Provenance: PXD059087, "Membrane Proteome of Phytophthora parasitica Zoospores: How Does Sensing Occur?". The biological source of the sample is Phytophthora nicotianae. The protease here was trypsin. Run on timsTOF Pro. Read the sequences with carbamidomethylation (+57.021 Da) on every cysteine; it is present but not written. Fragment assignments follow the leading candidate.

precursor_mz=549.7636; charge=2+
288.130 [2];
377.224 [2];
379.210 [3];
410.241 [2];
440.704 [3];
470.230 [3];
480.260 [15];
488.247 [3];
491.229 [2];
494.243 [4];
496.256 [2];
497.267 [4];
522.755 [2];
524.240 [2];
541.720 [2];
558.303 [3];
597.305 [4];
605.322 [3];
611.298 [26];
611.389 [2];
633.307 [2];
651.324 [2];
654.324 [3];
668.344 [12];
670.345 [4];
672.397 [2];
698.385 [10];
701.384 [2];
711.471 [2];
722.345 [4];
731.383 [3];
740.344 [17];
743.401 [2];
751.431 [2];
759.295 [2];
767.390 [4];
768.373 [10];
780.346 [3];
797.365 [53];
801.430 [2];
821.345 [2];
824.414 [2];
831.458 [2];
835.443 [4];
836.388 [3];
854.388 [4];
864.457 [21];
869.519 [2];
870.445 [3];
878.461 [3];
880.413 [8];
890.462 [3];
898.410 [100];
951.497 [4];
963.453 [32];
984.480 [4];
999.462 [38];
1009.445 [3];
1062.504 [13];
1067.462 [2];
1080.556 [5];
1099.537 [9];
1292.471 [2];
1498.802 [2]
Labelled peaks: 379.21 [y(3)]; 480.26 [y(4)]; 611.30 [y(5)]; 740.34 [y(6)]; 797.37 [y(7)]; 898.41 [y(8)]; 999.46 [y(9)]; 780.35 [y(7)-NH3]; 880.41 [y(8)-H2O]; 440.70 [y(8)-H2O(2+)]; 491.23 [y(9)-H2O(2+)]; 470.23 [b(5)-H2O]
Peptide matches:
- VTTGEMTFGR 90%
Molecular formula: C46H75N13O16S | Monoisotopic mass: 1097.5175 Da | Mass error: -4.5 ppm | Backbone bonds with an ion: 7 of 9 | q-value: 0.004 | Precursor neutral mass: 1097.513 Da